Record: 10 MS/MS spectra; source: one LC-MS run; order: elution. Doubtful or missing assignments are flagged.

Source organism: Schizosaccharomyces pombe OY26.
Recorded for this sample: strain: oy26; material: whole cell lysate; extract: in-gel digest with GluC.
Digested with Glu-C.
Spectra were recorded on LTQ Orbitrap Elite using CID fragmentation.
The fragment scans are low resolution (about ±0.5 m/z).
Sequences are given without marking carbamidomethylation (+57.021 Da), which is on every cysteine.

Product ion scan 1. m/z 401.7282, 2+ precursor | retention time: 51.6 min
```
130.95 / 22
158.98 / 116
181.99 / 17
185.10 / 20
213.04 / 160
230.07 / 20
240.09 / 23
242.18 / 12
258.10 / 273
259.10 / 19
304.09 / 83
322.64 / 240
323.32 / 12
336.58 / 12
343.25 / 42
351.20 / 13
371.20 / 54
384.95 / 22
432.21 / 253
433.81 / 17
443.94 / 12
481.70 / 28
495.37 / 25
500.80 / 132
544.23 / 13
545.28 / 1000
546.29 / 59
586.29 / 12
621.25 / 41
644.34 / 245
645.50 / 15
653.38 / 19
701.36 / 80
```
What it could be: {"TGVIKPGM": "firm, 99%"}
Peptide ends: one end was not made by the enzyme
Annotation: {"a(2)": 130.95, "b(2)": 158.98, "a(3)": 230.07, "b(3)-H2O": 240.09, "b(3)": 258.10, "y(3)": 304.09, "y(6) 2+": 322.64, "a(4)": 343.25, "b(4)": 371.20, "y(4)": 432.21, "y(5)": 545.28, "y(5) iso1": 546.29, "y(6)": 644.34, "y(6) iso1": 645.50, "b(7)": 653.38, "y(7)": 701.36}

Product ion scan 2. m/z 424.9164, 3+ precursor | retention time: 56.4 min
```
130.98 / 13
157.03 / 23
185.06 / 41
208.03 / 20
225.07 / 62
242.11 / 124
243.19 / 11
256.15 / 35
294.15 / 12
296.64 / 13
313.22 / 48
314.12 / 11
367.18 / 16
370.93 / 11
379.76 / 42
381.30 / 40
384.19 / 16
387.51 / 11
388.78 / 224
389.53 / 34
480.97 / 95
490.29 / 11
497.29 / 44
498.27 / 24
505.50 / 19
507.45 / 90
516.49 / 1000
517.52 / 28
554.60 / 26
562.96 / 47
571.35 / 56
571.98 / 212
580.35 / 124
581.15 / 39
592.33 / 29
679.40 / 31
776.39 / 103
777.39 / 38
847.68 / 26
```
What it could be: {"IQALAPSSMKVK": "firm, 99%"}
Peptide ends: one end was not made by the enzyme
Annotation: {"b(2)-NH3": 225.07, "b(2)": 242.11, "b(3)": 313.22, "y(7)-H2O 2+": 379.76, "y(7) 2+": 388.78, "y(9) 2+": 480.97, "b(5)": 497.29, "y(10)-H2O 2+": 507.45, "y(10) 2+": 516.49, "y(11)-H2O 2+": 571.35, "y(11) 2+": 580.35, "y(5)": 592.33, "y(6)": 679.40, "y(7)": 776.39, "y(7) iso1": 777.39}

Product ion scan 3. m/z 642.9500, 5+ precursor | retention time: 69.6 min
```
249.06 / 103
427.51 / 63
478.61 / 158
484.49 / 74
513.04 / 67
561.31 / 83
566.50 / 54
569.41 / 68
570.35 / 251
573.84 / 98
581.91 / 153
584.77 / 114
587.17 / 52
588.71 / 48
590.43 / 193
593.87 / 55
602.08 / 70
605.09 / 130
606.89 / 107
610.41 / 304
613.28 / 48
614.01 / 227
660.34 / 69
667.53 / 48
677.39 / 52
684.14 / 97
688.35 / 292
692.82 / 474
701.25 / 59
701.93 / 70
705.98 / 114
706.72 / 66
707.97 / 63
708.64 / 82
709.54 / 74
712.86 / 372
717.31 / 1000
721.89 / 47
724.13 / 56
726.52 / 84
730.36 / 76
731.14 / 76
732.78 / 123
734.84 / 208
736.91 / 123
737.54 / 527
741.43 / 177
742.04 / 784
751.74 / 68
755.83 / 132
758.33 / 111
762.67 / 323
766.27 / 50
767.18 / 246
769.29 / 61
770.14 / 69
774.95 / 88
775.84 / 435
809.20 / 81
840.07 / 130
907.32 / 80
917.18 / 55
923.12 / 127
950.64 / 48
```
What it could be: {"N[Deamidated]GKLRGKLVGIVTSRDVQFHKDTNTPVTE": "good, 85%"}
Annotation: {"y(2)": 249.06, "b(9) 2+": 484.49, "b(11) 2+": 569.41, "b(5)": 570.35, "y(6)": 660.34, "b(14) 2+": 712.86, "b(7)-H2O": 737.54, "y(13) 2+": 758.33, "b(25) 3+": 923.12, "b(9)-NH3": 950.64}

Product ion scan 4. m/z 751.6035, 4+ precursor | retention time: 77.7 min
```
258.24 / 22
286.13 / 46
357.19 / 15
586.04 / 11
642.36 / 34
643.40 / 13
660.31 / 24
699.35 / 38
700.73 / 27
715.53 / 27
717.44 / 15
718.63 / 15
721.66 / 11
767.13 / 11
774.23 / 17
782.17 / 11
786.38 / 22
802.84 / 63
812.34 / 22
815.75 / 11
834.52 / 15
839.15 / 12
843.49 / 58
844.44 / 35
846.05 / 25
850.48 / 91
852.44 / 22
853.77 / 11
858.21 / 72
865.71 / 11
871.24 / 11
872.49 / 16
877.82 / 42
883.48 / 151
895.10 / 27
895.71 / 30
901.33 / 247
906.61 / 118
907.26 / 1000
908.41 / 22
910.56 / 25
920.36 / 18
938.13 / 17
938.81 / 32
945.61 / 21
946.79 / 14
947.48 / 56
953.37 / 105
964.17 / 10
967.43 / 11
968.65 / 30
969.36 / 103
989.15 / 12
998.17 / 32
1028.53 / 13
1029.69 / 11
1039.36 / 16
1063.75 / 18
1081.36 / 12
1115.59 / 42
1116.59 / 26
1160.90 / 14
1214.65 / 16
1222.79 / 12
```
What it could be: {"VWAVNNGHMTPSGHN[Deamidated]WVSGQGSGPRIQE": "tentative, 55%", "VWAVNN[Deamidated]GHMTPSGHNWVSGQGSGPRIQE": "speculative, 30%", "VWAVN[Deamidated]NGHMTPSGHNWVSGQGSGPRIQE": "speculative, 5%"}
Too few site-determining ions to place the modification firmly.
Annotation (first sequence): {"b(2)": 286.13, "y(5)": 642.36, "y(5) iso1": 643.40, "y(6)": 699.35, "y(7)": 786.38, "b(15) 2+": 802.84, "y(8)": 843.49, "y(8) iso1": 844.44, "a(8)": 850.48, "y(25) 3+": 883.48, "y(18) 2+": 947.48, "y(19) 2+": 998.17, "y(11)": 1115.59, "y(11) iso1": 1116.59}

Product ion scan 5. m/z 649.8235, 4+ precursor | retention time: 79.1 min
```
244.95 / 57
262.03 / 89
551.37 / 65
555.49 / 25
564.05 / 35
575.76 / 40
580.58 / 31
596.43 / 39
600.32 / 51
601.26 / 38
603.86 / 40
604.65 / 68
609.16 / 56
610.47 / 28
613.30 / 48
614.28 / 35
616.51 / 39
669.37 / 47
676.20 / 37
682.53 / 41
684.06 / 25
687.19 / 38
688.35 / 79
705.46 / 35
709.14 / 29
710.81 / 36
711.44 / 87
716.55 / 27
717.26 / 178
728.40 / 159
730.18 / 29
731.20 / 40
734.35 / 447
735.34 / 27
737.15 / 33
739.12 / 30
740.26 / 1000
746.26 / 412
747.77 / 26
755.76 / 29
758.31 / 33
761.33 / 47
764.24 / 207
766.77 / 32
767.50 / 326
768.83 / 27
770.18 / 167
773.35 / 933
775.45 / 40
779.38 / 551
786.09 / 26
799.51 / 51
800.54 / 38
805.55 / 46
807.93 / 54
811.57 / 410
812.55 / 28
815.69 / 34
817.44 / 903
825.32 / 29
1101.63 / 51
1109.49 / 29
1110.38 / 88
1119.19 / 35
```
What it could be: {"QLKTTN[Deamidated]DKPVFFVFHGGSGSSVNE": "fair, 65%"}
Annotation: {"y(2)": 262.03, "b(20) 3+": 717.26, "b(21) 3+": 746.26, "b(22) 3+": 779.38, "b(23) 3+": 817.44, "b(21)-NH3 2+": 1110.38}

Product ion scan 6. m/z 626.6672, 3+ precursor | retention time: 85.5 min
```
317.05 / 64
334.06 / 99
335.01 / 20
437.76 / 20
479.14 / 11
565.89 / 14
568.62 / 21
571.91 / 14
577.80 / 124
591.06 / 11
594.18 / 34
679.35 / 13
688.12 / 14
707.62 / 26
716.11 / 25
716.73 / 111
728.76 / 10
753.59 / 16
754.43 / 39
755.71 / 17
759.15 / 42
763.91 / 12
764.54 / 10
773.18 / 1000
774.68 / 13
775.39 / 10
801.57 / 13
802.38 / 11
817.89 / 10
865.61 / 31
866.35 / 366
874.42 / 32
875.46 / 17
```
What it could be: {"[Delta:H(2)C(2)]-TGIHRAIVPSGASTGIWE": "speculative, 35%"}
Annotation: {"y(2)": 334.06, "b(8) 2+": 437.76, "b(17) 3+": 577.80, "b(12) 2+": 594.18, "b(15)-H2O 2+": 707.62, "b(15) 2+": 716.73, "b(16) 2+": 773.18, "b(17) 2+": 866.35, "b(8)": 874.42, "b(8) iso1": 875.46}

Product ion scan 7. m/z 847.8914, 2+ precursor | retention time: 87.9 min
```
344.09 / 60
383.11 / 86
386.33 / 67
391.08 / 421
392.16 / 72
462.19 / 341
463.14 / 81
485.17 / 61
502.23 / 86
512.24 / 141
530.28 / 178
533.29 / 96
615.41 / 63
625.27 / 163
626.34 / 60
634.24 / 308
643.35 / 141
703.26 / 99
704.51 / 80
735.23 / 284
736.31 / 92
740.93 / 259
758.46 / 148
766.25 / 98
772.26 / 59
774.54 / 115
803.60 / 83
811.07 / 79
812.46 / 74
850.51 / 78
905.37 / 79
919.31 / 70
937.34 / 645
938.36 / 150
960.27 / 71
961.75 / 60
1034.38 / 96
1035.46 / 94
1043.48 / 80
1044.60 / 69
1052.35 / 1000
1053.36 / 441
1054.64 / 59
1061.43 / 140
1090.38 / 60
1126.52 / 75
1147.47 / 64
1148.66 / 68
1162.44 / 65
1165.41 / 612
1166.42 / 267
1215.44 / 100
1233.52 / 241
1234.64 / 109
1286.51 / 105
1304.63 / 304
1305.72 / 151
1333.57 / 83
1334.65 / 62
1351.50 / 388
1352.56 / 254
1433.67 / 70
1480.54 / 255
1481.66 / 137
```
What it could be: {"TIEWLDSN[Deamidated]TTAAKDE": "firm, 98%"}
Annotation: {"b(3)": 344.09, "y(3)": 391.08, "y(3) iso1": 392.16, "y(4)": 462.19, "y(4) iso1": 463.14, "a(4)": 502.23, "b(4)-H2O": 512.24, "b(4)": 530.28, "y(5)": 533.29, "a(5)": 615.41, "b(5)-H2O": 625.27, "b(5)-H2O iso1": 626.34, "y(6)": 634.24, "b(5)": 643.35, "y(7)": 735.23, "y(7) iso1": 736.31, "y(13) 2+": 740.93, "b(6)": 758.46, "b(14) 2+": 774.54, "y(9)-H2O": 919.31, "y(9)": 937.34, "y(9) iso1": 938.36, "b(8)": 960.27, "y(10)-H2O": 1034.38, "b(9)-H2O": 1043.48, "y(10)": 1052.35, "y(10) iso1": 1053.36, "b(9)": 1061.43, "y(11)-H2O": 1147.47, "b(10)": 1162.44, "y(11)": 1165.41, "y(11) iso1": 1166.42, "b(11)-H2O": 1215.44, "b(11)": 1233.52, "b(11) iso1": 1234.64, "b(12)-H2O": 1286.51, "b(12)": 1304.63, "b(12) iso1": 1305.72, "y(12)-H2O": 1333.57, "y(12)-H2O iso1": 1334.65, "y(12)": 1351.50, "y(12) iso1": 1352.56, "y(13)": 1480.54, "y(13) iso1": 1481.66}

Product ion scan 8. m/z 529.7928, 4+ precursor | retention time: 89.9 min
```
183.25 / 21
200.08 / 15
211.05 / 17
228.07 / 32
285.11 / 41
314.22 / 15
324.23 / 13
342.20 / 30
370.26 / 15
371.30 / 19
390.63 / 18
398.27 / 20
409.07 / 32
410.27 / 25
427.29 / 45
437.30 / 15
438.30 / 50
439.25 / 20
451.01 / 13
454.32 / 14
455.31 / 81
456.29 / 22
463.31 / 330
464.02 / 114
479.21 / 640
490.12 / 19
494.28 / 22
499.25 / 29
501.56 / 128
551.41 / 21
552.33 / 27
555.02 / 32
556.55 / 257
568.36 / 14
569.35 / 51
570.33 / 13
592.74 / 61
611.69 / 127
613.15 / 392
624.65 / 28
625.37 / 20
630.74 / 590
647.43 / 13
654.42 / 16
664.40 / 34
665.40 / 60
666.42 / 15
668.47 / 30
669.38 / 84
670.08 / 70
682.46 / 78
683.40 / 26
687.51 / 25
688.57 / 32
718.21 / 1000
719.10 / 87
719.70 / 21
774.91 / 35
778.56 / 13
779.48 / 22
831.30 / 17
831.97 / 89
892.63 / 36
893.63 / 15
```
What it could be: {"GGLGGINIPLLADPSHKVSRD": "firm, 99%"}
Peptide ends: one end was not made by the enzyme
Annotation: {"b(4)": 285.11, "b(5)": 342.20, "a(6)": 427.29, "b(6)": 455.31, "b(6) iso1": 456.29, "y(8) 2+": 463.31, "y(13) 3+": 479.21, "b(7)-H2O": 551.41, "b(7)-NH3": 552.33, "y(10) 2+": 556.55, "b(7)": 569.35, "b(7) iso1": 570.33, "y(17) 3+": 611.69, "y(11) 2+": 613.15, "y(18) 3+": 630.74, "b(8)-H2O": 664.40, "b(8)-NH3": 665.40, "b(8)-NH3 iso1": 666.42, "y(12) 2+": 669.38, "b(8)": 682.46, "b(8) iso1": 683.40, "b(15) 2+": 688.57, "y(13) 2+": 718.21, "b(9)": 779.48, "b(10)": 892.63, "b(10) iso1": 893.63}

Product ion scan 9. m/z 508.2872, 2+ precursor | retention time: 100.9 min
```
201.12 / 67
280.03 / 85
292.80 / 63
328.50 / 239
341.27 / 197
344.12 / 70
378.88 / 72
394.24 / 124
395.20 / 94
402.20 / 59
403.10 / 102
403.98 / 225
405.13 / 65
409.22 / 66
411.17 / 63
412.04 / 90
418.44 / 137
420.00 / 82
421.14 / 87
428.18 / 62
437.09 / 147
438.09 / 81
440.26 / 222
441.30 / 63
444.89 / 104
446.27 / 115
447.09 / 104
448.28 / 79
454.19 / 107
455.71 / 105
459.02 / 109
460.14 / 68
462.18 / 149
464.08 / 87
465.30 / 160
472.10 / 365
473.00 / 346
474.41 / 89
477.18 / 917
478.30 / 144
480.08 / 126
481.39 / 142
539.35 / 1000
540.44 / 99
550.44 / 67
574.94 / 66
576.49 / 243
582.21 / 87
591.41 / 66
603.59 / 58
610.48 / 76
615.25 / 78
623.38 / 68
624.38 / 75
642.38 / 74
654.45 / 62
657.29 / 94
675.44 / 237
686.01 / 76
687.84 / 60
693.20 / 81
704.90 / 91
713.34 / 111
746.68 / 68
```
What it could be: {"GALVVVDTIE": "good, 85%"}
Peptide ends: one end was not made by the enzyme
Annotation: {"b(4)": 341.27, "y(3)-H2O": 344.12, "b(5)": 440.26, "b(5) iso1": 441.30, "y(4)": 477.18, "y(4) iso1": 478.30, "b(6)": 539.35, "b(6) iso1": 540.44, "y(5)": 576.49, "b(7)": 654.45, "y(6)": 675.44}

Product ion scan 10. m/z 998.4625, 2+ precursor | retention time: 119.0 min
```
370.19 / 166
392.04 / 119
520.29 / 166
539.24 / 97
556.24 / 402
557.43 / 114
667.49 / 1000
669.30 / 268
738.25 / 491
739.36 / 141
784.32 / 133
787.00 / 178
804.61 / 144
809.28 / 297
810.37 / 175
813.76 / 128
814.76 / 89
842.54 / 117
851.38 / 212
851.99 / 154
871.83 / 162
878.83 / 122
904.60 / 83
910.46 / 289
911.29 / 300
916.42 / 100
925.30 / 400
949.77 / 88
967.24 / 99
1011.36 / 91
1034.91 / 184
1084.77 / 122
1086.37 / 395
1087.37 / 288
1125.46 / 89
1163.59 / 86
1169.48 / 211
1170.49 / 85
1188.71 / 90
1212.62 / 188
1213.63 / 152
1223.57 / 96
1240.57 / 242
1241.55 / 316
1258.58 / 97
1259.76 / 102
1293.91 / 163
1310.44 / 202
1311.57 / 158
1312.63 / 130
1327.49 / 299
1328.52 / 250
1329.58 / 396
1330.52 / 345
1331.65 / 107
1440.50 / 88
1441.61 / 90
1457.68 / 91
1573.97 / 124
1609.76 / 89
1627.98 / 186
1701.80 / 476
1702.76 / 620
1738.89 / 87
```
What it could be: {"[Delta:H(2)C(2)]-TIEWLDSNTTAAKDEFE": "good, 90%"}
Annotation: {"b(3)": 370.19, "y(4)": 539.24, "b(4)": 556.24, "b(4) iso1": 557.43, "b(5)": 669.30, "y(6)": 738.25, "y(6) iso1": 739.36, "b(6)": 784.32, "b(14) 2+": 787.00, "y(7)": 809.28, "y(7) iso1": 810.37, "y(14) 2+": 813.76, "b(15) 2+": 851.38, "y(8)": 910.46, "y(9)": 1011.36, "b(9)": 1086.37, "b(9) iso1": 1087.37, "y(10)": 1125.46, "b(10)-H2O": 1169.48, "y(11)": 1212.62, "y(11) iso1": 1213.63, "b(11)-H2O": 1240.57, "b(11)-NH3": 1241.55, "b(11)": 1258.58, "y(12)-NH3": 1310.44, "y(12)": 1327.49, "y(12) iso1": 1328.52, "b(12)": 1329.58, "b(12) iso1": 1330.52, "y(13)": 1440.50, "y(13) iso1": 1441.61, "b(13)": 1457.68, "b(15)": 1701.80, "b(15) iso1": 1702.76}